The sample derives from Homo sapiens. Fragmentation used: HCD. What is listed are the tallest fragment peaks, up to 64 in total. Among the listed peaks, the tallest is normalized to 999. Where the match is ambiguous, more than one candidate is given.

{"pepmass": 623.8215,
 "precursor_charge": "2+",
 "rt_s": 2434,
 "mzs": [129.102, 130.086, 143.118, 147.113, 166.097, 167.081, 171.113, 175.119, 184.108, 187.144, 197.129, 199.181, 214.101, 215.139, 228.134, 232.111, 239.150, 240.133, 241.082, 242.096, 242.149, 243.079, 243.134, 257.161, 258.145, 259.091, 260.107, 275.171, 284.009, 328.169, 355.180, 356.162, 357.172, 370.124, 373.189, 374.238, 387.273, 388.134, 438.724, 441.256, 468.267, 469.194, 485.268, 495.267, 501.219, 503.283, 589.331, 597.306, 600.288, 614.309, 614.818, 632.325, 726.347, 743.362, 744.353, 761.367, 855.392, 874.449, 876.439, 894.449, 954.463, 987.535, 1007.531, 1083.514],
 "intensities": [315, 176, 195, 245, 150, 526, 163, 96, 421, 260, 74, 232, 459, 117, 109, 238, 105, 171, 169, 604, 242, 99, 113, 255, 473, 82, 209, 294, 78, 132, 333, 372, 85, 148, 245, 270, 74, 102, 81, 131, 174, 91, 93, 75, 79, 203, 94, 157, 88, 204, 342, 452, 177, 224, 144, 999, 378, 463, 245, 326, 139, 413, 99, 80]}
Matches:
- QMLIEEEVQK [near certain, 99%]
Modified residues: none | Molecular formula: C53H91N13O19S | Calculated mass: 1245.6275 Da | Precursor mass error: +0.8 ppm | Bonds covered: 8 of 9 | Precursor neutral mass: 1245.628 Da
Labelled peaks: 147.113 -> y1+, 275.171 -> y2+, 374.238 -> y3+, 503.283 -> y4+, 632.325 -> y5+, 761.367 -> y6+, 874.449 -> y7+, 987.535 -> y8+, 260.107 -> b2+, 373.189 -> b3+, 744.353 -> b6+, 129.102 -> y1-H2O+, 130.086 -> y1-NH3+, 257.161 -> y2-H2O+, 258.145 -> y2-NH3+, 485.268 -> y4-H2O+, 614.309 -> y5-H2O+, 743.362 -> y6-H2O+, 242.096 -> b2-H2O+, 243.079 -> b2-NH3+, 355.180 -> b3-H2O+, 356.162 -> b3-NH3+, 468.267 -> b4-H2O+, 597.306 -> b5-H2O+, 726.347 -> b6-H2O+, 855.392 -> b7-H2O+, 954.463 -> b8-H2O+, 1083.514 -> b9-NH3+, 232.111 -> a2+, 614.818 -> prec-H2O++, 215.139 -> internal IE-CO, 228.134 -> internal VQ, 241.082 -> internal EE-H2O, 243.134 -> internal IE, 259.091 -> internal EE, 370.124 -> internal EEE-H2O, 388.134 -> internal EEE, 501.219 -> internal IEEE